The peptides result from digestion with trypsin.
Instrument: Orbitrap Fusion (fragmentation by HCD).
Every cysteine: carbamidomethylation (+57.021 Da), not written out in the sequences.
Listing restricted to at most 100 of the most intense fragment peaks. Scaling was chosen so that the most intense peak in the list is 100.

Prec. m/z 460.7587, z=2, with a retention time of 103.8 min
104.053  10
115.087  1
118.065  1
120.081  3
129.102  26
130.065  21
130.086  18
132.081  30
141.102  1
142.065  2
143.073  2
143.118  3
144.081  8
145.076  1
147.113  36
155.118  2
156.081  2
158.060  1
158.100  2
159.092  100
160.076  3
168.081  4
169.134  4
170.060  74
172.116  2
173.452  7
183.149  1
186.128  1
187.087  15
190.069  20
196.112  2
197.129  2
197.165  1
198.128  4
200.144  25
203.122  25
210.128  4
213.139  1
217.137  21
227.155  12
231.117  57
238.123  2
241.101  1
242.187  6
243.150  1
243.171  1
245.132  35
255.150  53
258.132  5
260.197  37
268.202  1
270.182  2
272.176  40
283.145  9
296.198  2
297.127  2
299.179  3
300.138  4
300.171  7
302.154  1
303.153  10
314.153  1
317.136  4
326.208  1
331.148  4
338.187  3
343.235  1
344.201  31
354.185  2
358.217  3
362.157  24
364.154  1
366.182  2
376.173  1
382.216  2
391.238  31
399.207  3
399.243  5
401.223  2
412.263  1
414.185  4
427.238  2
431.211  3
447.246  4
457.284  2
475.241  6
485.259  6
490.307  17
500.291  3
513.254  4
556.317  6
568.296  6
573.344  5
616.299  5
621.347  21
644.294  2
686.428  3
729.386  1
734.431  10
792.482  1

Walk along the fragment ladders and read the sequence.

The neutral mass of the precursor (m/z 460.7587, 2+) is 919.503 Da.

y series read C-terminus first; origin at water plus a proton (19.018):
y1 147.113: +128.095 = K
y2 260.197: +113.084 = L/I
y3 391.238: +131.041 = M
y4 490.307: +99.069 = V
y5 621.347: +131.040 = M
y6 734.431: +113.084 = L/I
Subtracting the last y ion from MH+: 186.08 = W

In the b series, reading runs from the N-terminus and begins at a proton (1.007):
b2 300.171: +299.164 = tentatively L/I + W, order unknown
b3 431.211: +131.040 = M

WLMVMLK matches; calculated mass 919.502 Da. The steps do not tell L from I, so the letters chosen there are not shown by the ladders.

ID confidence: very strong
Marked peaks:
* 104.053 = Imm-M
* 129.102 = y_1-H2O
* 130.086 = y_1-NH3
* 147.113 = y_1
* 159.092 = Imm-W
* 242.187 = y_2-H2O
* 243.171 = y_2-NH3
* 260.197 = y_2
* 272.176 = a_2
* 300.171 = b_2
* 344.201 = int(LMV)
* 362.157 = int(MVM)
* 391.238 = y_3
* 431.211 = b_3
* 475.241 = int(LMVM)
* 490.307 = y_4
* 621.347 = y_5
* 734.431 = y_6